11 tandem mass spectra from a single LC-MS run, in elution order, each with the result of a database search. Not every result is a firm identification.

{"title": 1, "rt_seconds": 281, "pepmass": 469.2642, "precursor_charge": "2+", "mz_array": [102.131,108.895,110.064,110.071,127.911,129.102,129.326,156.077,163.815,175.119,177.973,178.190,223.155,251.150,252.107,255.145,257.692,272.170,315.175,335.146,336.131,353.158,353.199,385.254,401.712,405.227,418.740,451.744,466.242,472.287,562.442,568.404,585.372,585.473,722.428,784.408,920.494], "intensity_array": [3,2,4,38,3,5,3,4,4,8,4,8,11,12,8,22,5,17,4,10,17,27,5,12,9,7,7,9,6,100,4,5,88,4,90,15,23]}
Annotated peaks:
175.119 y1 +R
272.170 y2 +P
385.254 y3 +L
472.287 y4 +S
585.372 y5 +L
722.428 y6 +H
418.740 y7(2+) +N
353.158 b3 +TNH
466.242 b4 +L
255.145 y2-17
353.199 y6-17(2+)
335.146 b3-18
336.131 b3-17
223.155 internal HL-28
251.150 internal HL
252.107 internal NH
110.071 immonium H
Assignment: TNHLSLPR, probability 99%
Order not shown by the fragments: none

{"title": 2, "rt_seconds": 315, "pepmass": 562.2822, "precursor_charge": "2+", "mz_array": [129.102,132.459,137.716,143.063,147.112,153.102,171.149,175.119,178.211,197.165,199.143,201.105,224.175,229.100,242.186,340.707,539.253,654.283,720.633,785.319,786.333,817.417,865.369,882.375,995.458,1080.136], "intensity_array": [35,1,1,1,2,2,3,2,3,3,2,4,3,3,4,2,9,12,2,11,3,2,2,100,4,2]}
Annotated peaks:
175.119 y1 +R
539.253 y4 +YSN
654.283 y5 +D
785.319 y6 +M
882.375 y7 +P
995.458 y8 +L
242.186 b2 +KL
224.175 b2-18
201.105 internal PM-28
229.100 internal PM
Assignment: KLPMDYSNR, probability 99%
Order not shown by the fragments: Y6-N8

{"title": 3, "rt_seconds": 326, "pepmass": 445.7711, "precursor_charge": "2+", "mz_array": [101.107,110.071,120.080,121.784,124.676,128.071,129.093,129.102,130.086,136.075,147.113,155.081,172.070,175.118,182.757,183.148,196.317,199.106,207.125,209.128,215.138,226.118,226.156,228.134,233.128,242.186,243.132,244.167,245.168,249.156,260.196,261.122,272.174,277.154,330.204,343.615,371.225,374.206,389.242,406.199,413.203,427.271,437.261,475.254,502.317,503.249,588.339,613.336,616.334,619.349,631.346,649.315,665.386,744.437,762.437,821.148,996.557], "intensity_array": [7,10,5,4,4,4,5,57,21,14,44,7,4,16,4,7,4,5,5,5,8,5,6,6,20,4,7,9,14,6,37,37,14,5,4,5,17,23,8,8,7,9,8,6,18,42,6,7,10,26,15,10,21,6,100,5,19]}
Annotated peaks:
147.113 y1 +K
260.196 y2 +L
389.242 y3 +E
502.317 y4 +L
665.386 y5 +Y
762.437 y6 +P
226.156 b2 +KP
631.346 b5 +YLE
744.437 b6 +L
129.102 y1-18
130.086 y1-17
242.186 y2-18
371.225 y3-18
209.128 b2-17
613.336 b5-18
101.107 a1
437.261 precursor-17(2+)
215.138 internal LE-28
233.128 internal PY-28
243.132 internal LE
261.122 internal PY
277.154 internal YL
374.206 internal PYL
406.199 internal YLE
503.249 internal PYLE
616.334 internal PYLEL
136.075 immonium Y
Assignment: KPYLELK, probability 99%
Order not shown by the fragments: none

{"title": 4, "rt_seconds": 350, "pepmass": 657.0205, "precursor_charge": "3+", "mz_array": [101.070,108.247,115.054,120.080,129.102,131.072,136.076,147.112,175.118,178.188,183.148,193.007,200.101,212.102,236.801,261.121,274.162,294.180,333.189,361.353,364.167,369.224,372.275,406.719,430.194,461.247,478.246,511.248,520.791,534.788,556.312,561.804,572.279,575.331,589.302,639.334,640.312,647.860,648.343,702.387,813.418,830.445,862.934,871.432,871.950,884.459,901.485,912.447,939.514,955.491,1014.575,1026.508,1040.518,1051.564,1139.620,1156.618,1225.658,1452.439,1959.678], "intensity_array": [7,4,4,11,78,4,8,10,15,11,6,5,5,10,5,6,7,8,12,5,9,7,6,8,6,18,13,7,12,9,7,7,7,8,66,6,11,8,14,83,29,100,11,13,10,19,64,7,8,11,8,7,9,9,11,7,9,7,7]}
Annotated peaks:
175.118 y1 +R
333.189 y3 +AS
461.247 y4 +Q
589.302 y5 +Q
702.387 y6 +L
830.445 y7 +Q
901.485 y8 +A
1014.575 y9 +L
1225.658 y11 +PN
871.432 y16(2+)
955.491 b9
478.246 b9(2+)
534.788 b10(2+) +L
1139.620 b11 +A
572.279 y5-17
813.418 y7-17
406.719 y7-18(2+)
884.459 y8-17
648.343 y12-17(2+)
862.934 y16-17(2+)
639.334 b6-18
561.804 b11-17(2+)
200.101 internal AQ
212.102 internal PN
430.194 internal ADKD
101.070 immonium Q
Assignment: VKADKDSPNLAQLQQASR, probability 98%
Order not shown by the fragments: V1-K2, A3-S7, P8-N9, A16-S17

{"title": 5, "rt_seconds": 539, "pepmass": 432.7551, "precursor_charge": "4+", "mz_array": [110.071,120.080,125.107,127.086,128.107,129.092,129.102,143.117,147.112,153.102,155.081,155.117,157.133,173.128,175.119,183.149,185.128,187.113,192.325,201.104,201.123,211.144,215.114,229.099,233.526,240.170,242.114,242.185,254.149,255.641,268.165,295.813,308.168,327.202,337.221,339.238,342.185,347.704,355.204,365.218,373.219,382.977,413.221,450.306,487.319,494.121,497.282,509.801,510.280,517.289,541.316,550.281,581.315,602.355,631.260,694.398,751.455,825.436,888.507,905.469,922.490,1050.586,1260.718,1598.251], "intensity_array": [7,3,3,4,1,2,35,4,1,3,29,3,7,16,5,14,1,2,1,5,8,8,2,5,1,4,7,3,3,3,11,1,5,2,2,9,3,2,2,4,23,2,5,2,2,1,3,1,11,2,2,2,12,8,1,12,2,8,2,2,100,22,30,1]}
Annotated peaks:
175.119 y1 +R
373.219 y3 +PT
187.113 y3(2+)
510.280 y4 +H
255.641 y4(2+)
581.315 y5 +A
694.398 y6 +L
347.704 y6(2+)
825.436 y7 +M
413.221 y7(2+)
922.490 y8 +P
308.168 y8(3+)
1050.586 y9 +K
1260.718 y11 +PL
201.123 b2 +LS
905.469 y8-17
173.128 a2
127.086 internal PG-28
155.081 internal PG
157.133 internal LA-28
183.149 internal IP-28
185.128 internal LA
201.104 internal PM-28
211.144 internal IP
229.099 internal PM
242.114 internal SPG
242.185 internal LK
268.165 internal PGI
339.238 internal PLK
342.185 internal PML
365.218 internal PGIP
550.281 internal PMLAH
110.071 immonium H
Assignment: LSPGIPLKPMLAHPTR, probability 99%
Order not shown by the fragments: L1-S2, P3-I5, P6-L7, P14-T15

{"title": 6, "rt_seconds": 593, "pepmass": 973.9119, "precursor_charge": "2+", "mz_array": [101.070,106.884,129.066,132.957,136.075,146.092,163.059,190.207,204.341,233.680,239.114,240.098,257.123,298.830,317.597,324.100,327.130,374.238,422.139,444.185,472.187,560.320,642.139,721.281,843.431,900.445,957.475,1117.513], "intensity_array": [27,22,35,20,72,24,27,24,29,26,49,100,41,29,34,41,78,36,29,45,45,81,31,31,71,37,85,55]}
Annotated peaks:
374.238 y3 +NLK
560.320 y4 +W
843.431 y7 +PGE
900.445 y8 +G
957.475 y9 +G
1117.513 y10 +C(+57.02)
257.123 b2 +QQ
239.114 b2-18
240.098 b2-17
327.130 b3-17
101.070 a1
324.100 internal YC(+57.02)
136.075 immonium Y
Assignment: QQSYC(+57.02)YC(+57.02)GGPGEWNLK, probability 90%
Order not shown by the fragments: S3-Y6, P10-E12, N14-K16

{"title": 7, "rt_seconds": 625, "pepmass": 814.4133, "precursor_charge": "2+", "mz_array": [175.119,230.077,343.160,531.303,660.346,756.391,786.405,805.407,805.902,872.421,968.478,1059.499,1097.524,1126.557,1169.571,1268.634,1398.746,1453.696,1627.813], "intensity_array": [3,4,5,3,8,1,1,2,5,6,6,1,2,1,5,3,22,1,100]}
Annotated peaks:
175.119 y1 +R
531.303 y4 +WLG
660.346 y5 +E
872.421 y7 +PD
1398.746 y12
230.077 b2 +ND
343.160 b3 +I
968.478 b9
1097.524 b10 +E
1453.696 b13 +WLG
1169.571 y10-17
1268.634 y11-17
805.407 precursor-18(2+)
805.902 precursor-17(2+)
1627.813 precursor
Assignment: NDIVSARPDEWLGR, probability 90%
Order not shown by the fragments: N1-D2, V4-R7, P8-D9, W11-G13

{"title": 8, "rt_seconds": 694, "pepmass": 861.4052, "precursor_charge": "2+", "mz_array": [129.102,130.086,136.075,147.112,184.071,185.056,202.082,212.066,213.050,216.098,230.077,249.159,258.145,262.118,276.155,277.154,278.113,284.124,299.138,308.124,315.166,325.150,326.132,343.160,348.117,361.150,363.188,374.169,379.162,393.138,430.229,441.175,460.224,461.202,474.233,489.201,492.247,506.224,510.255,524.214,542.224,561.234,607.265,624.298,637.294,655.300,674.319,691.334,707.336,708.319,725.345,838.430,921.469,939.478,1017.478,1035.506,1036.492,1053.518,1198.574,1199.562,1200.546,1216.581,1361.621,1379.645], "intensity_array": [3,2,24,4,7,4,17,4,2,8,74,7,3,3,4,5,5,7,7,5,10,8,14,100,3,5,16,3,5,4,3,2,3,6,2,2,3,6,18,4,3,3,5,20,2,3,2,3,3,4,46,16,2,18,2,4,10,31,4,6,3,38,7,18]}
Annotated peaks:
147.112 y1 +K
276.155 y2 +E
363.188 y3 +S
510.255 y4 +F
624.298 y5 +N
725.345 y6 +T
838.430 y7 +I
939.478 y8 +T
1053.518 y9 +N
1216.581 y10 +Y
1379.645 y11 +Y
230.077 b2 +ND
343.160 b3 +L
506.224 b4 +Y
129.102 y1-18
130.086 y1-17
258.145 y2-18
492.247 y4-18
607.265 y5-17
707.336 y6-18
708.319 y6-17
921.469 y8-18
1035.506 y9-18
1036.492 y9-17
1198.574 y10-18
1199.562 y10-17
212.066 b2-18
213.050 b2-17
325.150 b3-18
326.132 b3-17
489.201 b4-17
202.082 a2
315.166 a3
216.098 internal NT
249.159 internal LY-28
262.118 internal NF
277.154 internal LY
278.113 internal YN
361.150 internal YNT-18
379.162 internal YNT
430.229 internal NTIT
441.175 internal YYN
542.224 internal YYNT
136.075 immonium Y
Assignment: NDLYYNTITNFSEK, probability 99%
Order not shown by the fragments: N1-D2

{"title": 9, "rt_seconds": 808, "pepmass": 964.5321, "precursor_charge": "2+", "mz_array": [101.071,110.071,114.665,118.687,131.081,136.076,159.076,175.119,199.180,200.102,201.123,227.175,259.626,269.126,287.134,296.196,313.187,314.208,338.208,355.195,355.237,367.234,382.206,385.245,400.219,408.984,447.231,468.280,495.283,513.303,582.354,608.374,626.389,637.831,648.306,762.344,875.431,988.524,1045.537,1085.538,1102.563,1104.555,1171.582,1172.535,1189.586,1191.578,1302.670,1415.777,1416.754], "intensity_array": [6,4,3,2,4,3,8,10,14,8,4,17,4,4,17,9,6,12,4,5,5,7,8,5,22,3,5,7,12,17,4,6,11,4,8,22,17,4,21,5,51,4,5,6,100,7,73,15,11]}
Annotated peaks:
175.119 y1 +R
447.231 y4 +SGQ
648.306 y6 +SN
762.344 y7 +N
875.431 y8 +I
988.524 y9 +L
1045.537 y10 +G
1102.563 y11 +G
1189.586 y12 +S
1302.670 y13 +L
1415.777 y14 +L
227.175 b2 +LL
314.208 b3 +S
385.245 b4 +A
513.303 b5 +Q
626.389 b6 +L
1085.538 y11-17
1171.582 y12-18
296.196 b3-18
367.234 b4-18
608.374 b6-18
199.180 a2
131.081 internal SA-28
159.076 internal SA
200.102 internal AQ
201.123 internal LS
269.126 internal SAQ-18
287.134 internal SAQ
313.187 internal AQL
400.219 internal LSAQ
101.071 immonium Q
Assignment: LLSAQLLSGGLINSNSGQR, probability 99%
Order not shown by the fragments: S14-N15, S16-Q18

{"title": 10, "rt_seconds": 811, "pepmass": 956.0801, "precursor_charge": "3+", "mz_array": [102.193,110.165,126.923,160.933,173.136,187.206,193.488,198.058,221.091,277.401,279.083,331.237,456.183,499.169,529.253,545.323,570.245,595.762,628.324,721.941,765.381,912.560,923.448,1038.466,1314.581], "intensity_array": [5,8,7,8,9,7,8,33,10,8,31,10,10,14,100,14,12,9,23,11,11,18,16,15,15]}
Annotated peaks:
529.253 y4
628.324 y5 +V
765.381 y6 +H
923.448 y8 +SA
1038.466 y9 +D
1314.581 y11 +FE
279.083 b2 +M(+15.99)M
499.169 b4 +YG
221.091 internal YG
Assignment: M(+15.99)MYGVSPWGDSPIDFEDSAHVPC(+57.02)PR, probability 50% / MM(+15.99)YGVSPWGDSPIDFEDSAHVPC(+57.02)PR, probability 40%
These differ only in where the modification sits.

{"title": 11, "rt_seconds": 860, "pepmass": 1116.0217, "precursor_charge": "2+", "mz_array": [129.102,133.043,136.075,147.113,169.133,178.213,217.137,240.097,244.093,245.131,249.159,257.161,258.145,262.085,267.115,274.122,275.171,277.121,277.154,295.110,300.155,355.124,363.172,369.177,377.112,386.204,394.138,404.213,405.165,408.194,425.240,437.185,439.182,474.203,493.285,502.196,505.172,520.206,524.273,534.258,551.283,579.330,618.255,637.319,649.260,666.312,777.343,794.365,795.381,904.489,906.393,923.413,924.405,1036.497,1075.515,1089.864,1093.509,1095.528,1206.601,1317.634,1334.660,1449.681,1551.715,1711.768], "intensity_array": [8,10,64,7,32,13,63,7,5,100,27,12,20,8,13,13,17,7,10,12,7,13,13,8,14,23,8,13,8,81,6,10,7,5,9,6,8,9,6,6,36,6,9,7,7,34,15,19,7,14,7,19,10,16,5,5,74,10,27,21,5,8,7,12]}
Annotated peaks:
147.113 y1 +K
275.171 y2 +Q
404.213 y3 +E
551.283 y4 +F
666.312 y5 +D
794.365 y6 +Q
923.413 y7 +E
1036.497 y8 +L
1093.509 y9 +G
1206.601 y10 +L
1334.660 y11 +Q
1449.681 y12 +D
245.131 b2 +LM
408.194 b3 +Y
129.102 y1-18
257.161 y2-18
258.145 y2-17
386.204 y3-18
534.258 y4-17
777.343 y6-17
906.393 y7-17
1075.515 y9-18
1317.634 y11-17
217.137 a2
244.093 internal DQ
249.159 internal YI-28
262.085 internal C(+57.02)T
267.115 internal MY-28
274.122 internal IC(+57.02)
277.154 internal YI
295.110 internal MY
300.155 internal GLE
377.112 internal C(+57.02)TD
437.185 internal YIC(+57.02)
505.172 internal C(+57.02)TDQ
520.206 internal EQDF
133.043 immonium C(cam)
136.075 immonium Y
Assignment: LMYIC(+57.02)TDQLGLEQDFEQK, probability 99%
Order not shown by the fragments: L1-M2, I4-T6

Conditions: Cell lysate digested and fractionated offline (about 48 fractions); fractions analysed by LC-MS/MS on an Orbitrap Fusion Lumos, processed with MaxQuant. The peptides result from digestion with trypsin. Instrument: Orbitrap Fusion Lumos.